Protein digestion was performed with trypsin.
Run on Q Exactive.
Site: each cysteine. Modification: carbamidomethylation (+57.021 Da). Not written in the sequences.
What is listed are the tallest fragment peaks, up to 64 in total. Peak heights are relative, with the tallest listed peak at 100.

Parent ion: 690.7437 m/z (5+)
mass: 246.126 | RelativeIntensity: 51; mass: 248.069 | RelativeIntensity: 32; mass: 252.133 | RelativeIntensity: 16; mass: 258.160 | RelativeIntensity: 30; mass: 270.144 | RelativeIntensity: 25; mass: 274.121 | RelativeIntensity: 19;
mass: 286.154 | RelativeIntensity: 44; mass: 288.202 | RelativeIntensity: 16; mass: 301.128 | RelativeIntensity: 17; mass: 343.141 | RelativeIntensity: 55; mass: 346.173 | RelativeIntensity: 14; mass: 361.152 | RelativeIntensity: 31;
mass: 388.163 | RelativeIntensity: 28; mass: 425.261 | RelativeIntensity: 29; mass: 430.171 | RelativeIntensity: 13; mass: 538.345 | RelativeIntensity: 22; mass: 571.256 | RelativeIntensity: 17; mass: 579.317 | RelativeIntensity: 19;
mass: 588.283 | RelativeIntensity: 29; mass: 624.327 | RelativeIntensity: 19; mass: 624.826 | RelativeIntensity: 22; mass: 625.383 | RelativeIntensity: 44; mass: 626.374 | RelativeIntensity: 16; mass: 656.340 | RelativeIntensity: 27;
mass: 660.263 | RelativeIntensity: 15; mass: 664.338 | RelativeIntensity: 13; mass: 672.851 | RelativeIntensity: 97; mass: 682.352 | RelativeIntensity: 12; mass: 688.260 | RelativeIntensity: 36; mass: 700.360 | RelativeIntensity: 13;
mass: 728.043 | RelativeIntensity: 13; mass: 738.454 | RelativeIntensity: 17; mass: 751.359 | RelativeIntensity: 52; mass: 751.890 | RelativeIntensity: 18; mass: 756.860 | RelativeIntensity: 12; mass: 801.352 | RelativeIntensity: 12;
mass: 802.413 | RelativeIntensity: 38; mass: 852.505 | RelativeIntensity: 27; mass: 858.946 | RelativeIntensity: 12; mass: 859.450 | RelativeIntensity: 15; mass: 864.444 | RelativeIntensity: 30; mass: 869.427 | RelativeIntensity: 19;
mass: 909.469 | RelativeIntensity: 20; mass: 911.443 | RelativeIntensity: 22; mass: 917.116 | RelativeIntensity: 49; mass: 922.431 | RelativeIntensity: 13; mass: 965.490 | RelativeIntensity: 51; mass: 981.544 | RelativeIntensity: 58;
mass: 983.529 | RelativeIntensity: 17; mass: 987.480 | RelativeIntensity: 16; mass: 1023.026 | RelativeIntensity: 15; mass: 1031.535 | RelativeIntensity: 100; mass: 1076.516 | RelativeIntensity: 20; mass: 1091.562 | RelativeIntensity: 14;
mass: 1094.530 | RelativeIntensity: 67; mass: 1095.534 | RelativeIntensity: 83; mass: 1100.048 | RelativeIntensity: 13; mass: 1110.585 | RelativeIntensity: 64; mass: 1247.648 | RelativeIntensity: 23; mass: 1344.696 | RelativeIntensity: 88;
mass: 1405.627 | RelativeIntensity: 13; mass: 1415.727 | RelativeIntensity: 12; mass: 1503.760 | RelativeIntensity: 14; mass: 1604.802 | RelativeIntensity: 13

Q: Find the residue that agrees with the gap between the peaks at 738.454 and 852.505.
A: The separation is 114.051, consistent with asparagine (N) at residue mass 114.043.

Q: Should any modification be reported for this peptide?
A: No reportable modification.

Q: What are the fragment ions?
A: 288.202 y2 +IR; 425.261 y3 +H; 538.345 y4 +L; 625.383 y5 +S; 738.454 y6 +L; 852.505 y7 +N; 981.544 y8 +E; 1110.585 y9 +E; 1247.648 y10 +H; 624.327 y10++; 1344.696 y11 +P; 672.851 y11++; 1415.727 y12 +A; 751.890 y13++ +S; 802.413 y14++ +T; 858.946 y15++ +L; 909.469 y16++ +T; 1031.535 y18++ +PF; 1100.048 y19++ +H; 917.116 y24+++; 361.152 b3 +ISC; 588.283 b5 +LN; 664.338 y11-NH3++; 1023.026 y18-NH3++; 1091.562 y19-NH3++; 343.141 b3-H2O; 571.256 b5-NH3; 246.126 internal CL-CO; 248.069 internal SC; 274.121 internal CL; 301.128 internal YH; 346.173 internal PFT; 388.163 internal CLN; 430.171 internal EYH; 624.826 y10++ M+1; 859.450 y15++ M+1

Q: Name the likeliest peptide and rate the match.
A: ISCLNLGSNEYHPFTLTSAPHEENLSLHIR
How sure: 99%

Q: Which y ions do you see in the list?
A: y2, y3, y4, y5, y6, y7, y8, y9, y10, y11, y12, y13, y14, y15, y16, y18, y19 and y24.